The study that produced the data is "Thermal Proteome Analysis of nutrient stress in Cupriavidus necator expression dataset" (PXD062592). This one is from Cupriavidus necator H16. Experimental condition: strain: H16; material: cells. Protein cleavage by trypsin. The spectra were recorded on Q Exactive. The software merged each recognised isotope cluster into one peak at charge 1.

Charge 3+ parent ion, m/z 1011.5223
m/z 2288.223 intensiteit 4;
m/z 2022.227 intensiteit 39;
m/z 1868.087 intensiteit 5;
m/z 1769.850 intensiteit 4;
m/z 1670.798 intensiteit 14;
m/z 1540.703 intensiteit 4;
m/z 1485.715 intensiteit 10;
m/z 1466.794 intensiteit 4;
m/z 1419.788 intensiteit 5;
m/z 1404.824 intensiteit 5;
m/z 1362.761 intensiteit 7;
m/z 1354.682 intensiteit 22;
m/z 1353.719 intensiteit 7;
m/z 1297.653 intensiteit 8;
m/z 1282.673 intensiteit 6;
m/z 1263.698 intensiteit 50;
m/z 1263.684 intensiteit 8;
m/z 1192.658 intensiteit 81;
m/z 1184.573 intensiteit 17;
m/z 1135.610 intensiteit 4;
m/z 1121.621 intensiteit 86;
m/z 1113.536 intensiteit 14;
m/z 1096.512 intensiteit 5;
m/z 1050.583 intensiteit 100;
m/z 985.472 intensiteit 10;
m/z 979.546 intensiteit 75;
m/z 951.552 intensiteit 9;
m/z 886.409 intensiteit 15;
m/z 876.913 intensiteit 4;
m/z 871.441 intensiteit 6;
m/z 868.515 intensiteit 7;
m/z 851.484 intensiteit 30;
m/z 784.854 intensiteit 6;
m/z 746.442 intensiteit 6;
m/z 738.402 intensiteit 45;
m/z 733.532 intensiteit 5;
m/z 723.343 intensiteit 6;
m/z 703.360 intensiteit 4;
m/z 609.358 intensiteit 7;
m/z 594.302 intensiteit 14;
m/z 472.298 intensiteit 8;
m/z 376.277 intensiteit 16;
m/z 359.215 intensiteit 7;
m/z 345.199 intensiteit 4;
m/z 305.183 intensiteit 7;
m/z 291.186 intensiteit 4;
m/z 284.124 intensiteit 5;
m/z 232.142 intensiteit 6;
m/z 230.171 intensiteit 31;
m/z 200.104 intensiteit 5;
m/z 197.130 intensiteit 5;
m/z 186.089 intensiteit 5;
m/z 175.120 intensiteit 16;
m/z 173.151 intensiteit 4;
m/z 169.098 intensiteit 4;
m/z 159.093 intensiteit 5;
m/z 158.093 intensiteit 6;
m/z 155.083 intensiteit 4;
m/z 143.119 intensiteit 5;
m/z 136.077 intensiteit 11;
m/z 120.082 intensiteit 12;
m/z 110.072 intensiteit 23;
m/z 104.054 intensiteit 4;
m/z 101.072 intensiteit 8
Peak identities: 175.12 is y1 +R | 232.14 is y2 +G | 594.30 is y5 +SQF | 723.34 is y6 +E | 886.41 is y7 +Y | 985.47 is y8 +V | 1113.54 is y9 +Q | 1184.57 is y10 +A | 1297.65 is y11 +L | 1354.68 is y12 +G | 1485.72 is y13 +M | 1670.80 is y15 +GQ | 359.22 is b1 +(tmt)-E | 472.30 is b2 +I | 609.36 is b3 +H | 305.18 is b3²⁺ | 738.40 is b4 +E | 851.48 is b5 +L | 979.55 is b6 +Q | 1050.58 is b7 +A | 1121.62 is b8 +A | 1192.66 is b9 +A | 1263.68 is b10 +A | 1362.76 is b11 +V | 1419.79 is b12 +G | 158.09 is y1-NH3 | 1096.51 is y9-NH3 | 951.55 is a6 | 186.09 is int. GQ | 200.10 is int. QA | 101.07 is imm(Q) | 104.05 is imm(M) | 110.07 is imm(H) | 120.08 is imm(F) | 136.08 is imm(Y) | 230.17 is whole tag
Proposed sequence: (tmt)-EIHELQAAAAVGQMGLAQVYESQFGR - near certain
Chemical formula: C130[13C]4H211N36[15N]O41S | Calculated mass: 3031.5388 Da | Precursor error: +2.1 ppm | Cleavages seen: 23 of 25 | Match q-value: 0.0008 | Organism: Cupriavidus necator | Precursor neutral mass: 3031.545 Da